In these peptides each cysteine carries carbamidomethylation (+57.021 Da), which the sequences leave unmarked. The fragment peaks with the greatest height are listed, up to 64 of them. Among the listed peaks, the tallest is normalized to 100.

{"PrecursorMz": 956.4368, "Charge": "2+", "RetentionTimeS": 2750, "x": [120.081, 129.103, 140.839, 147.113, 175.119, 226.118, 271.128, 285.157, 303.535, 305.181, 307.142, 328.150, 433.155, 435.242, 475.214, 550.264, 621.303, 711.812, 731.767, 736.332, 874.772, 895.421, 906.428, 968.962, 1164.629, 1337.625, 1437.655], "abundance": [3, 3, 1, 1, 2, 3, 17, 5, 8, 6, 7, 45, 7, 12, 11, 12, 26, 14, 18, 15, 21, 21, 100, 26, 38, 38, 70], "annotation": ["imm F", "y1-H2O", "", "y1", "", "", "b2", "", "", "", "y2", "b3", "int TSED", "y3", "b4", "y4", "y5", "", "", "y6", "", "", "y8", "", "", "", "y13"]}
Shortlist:
1. [+27.9949]-EIGFTSEDVGLDADKCK | fairly high
Modified residues: formylation on the N-terminus; Formula: C80H126N20O32S; Calculated monoisotopic mass: 1910.8568 Da; Precursor error: +1.2 ppm; Intensity explained: 62%; Bond coverage: 10 of 16; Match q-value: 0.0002; Protein's organism: Chlamydomonas reinhardtii; Neutral mass: 1910.859 Da

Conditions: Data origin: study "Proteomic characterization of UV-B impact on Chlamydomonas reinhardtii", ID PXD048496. The sample under study is from Chlamydomonas reinhardtii. The study examines how UV-B exposure changes the proteome of the green alga Chlamydomonas reinhardtii, with attention to photoprotection and light-harvesting complex proteins. Cells were exposed to UV-B or kept under a UV-B-blocking filter, both under dim white light, for 16 h, in three biological replicates each. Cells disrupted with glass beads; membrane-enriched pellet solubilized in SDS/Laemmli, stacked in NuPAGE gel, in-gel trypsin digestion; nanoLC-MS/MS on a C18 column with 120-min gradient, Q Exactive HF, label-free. The sample: material: cells, membrane-enriched pellet; treatment: control (UV-B blocked); time: 16 h; medium: High Salt Medium. The digestion used trypsin. Run on Q Exactive HF.